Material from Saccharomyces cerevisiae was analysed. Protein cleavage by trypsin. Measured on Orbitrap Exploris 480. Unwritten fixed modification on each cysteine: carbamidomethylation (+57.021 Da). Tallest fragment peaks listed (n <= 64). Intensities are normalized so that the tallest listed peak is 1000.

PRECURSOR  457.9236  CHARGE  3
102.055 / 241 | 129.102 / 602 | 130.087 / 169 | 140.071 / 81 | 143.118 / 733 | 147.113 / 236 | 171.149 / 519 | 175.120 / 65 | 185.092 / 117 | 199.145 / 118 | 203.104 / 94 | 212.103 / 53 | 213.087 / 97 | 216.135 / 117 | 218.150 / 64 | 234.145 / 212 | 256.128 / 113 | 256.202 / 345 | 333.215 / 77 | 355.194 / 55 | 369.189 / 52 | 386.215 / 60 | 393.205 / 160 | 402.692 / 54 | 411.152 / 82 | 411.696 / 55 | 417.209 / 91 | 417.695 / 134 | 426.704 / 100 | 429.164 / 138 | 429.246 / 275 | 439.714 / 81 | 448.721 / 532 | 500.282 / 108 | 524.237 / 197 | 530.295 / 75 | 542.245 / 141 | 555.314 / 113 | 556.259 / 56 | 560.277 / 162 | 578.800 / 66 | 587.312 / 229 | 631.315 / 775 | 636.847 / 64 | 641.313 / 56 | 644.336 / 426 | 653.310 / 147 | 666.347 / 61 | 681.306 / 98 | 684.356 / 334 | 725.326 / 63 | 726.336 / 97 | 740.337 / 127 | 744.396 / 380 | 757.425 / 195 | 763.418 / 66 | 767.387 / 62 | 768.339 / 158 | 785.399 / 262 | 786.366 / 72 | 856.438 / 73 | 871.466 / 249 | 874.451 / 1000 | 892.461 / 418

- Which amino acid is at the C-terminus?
  Lysine, written K.

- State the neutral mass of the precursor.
  That works out to 1370.749 Da: (m/z − 1.00728) × 3.

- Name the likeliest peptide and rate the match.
  VVSSKNIGSAPNAK 99%

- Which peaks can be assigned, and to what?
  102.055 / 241 [unassigned] | 129.102 / 602 [y1-H2O] | 130.087 / 169 [y1-NH3] | 140.071 / 81 [unassigned] | 143.118 / 733 [unassigned] | 147.113 / 236 [y1] | 171.149 / 519 [a2] | 175.120 / 65 [unassigned] | 185.092 / 117 [unassigned] | 199.145 / 118 [b2] | 203.104 / 94 [unassigned] | 212.103 / 53 [unassigned] | 213.087 / 97 [unassigned] | 216.135 / 117 [unassigned] | 218.150 / 64 [y2] | 234.145 / 212 [unassigned] | 256.128 / 113 [int(SAP)] | 256.202 / 345 [unassigned] | 333.215 / 77 [unassigned] | 355.194 / 55 [b4-H2O] | 369.189 / 52 [unassigned] | 386.215 / 60 [unassigned] | 393.205 / 160 [unassigned] | 402.692 / 54 [unassigned] | 411.152 / 82 [unassigned] | 411.696 / 55 [unassigned] | 417.209 / 91 [int(SSKN)] | 417.695 / 134 [unassigned] | 426.704 / 100 [unassigned] | 429.164 / 138 [unassigned] | 429.246 / 275 [y4] | 439.714 / 81 [unassigned] | 448.721 / 532 [unassigned] | 500.282 / 108 [y5] | 524.237 / 197 [unassigned] | 530.295 / 75 [unassigned] | 542.245 / 141 [unassigned] | 555.314 / 113 [unassigned] | 556.259 / 56 [unassigned] | 560.277 / 162 [unassigned] | 578.800 / 66 [y12-NH3 2+] | 587.312 / 229 [y6] | 631.315 / 775 [unassigned] | 636.847 / 64 [y13 2+] | 641.313 / 56 [unassigned] | 644.336 / 426 [y7] | 653.310 / 147 [unassigned] | 666.347 / 61 [unassigned] | 681.306 / 98 [unassigned] | 684.356 / 334 [unassigned] | 725.326 / 63 [unassigned] | 726.336 / 97 [unassigned] | 740.337 / 127 [unassigned] | 744.396 / 380 [unassigned] | 757.425 / 195 [y8] | 763.418 / 66 [unassigned] | 767.387 / 62 [unassigned] | 768.339 / 158 [unassigned] | 785.399 / 262 [unassigned] | 786.366 / 72 [unassigned] | 856.438 / 73 [unassigned] | 871.466 / 249 [y9] | 874.451 / 1000 [unassigned] | 892.461 / 418 [unassigned]

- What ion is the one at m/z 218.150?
  Peak m/z 218.150 -> y2: the last 2 residues (AK), charge 1+.